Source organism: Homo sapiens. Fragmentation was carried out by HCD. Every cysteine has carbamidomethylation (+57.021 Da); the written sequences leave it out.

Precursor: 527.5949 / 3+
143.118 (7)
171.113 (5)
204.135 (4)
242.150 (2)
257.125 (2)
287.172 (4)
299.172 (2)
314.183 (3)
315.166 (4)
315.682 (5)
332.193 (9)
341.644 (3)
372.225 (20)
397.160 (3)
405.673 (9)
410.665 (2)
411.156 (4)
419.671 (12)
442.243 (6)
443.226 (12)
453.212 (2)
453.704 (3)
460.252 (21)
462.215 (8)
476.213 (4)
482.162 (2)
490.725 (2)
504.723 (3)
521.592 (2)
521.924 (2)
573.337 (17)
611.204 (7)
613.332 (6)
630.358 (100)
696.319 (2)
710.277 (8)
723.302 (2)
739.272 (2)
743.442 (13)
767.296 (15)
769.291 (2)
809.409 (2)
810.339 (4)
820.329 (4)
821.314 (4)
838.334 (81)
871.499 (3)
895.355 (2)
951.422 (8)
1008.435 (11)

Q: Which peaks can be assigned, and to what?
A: y2 +GK 204.135, y3 +Q 332.193, y4 +Q 460.252, y5 +L 573.337, y5^2 287.172, y6 +G 630.358, y6^2 315.682, y7 +L 743.442, y7^2 372.225, y9 +GA 871.499, b4 482.162, b5 +E 611.204, b6 +V 710.277, b7 +G 767.296, b8 +A 838.334, b8^2 419.671, b9 +L 951.422, b9^2 476.213, b10 +G 1008.435, b10^2 504.723, y3-H2O 314.183, y3-NH3 315.166, y4-H2O 442.243, y4-NH3 443.226, y6-NH3 613.332, b8-H2O 820.329, b8-NH3 821.314, b8-H2O^2 410.665, b8-NH3^2 411.156, a8 810.339, parent-H2O^3 521.592, parent-NH3^3 521.924, internal-LG-CO 143.118, internal-LG 171.113, internal-LQ 242.150, internal-QQ 257.125, internal-GLQ 299.172

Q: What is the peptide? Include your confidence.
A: DNDHEVGALGLQQGK (near certain)

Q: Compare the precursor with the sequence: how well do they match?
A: The calculated m/z equals 527.5936; accordingly, the error equals +2.4 ppm.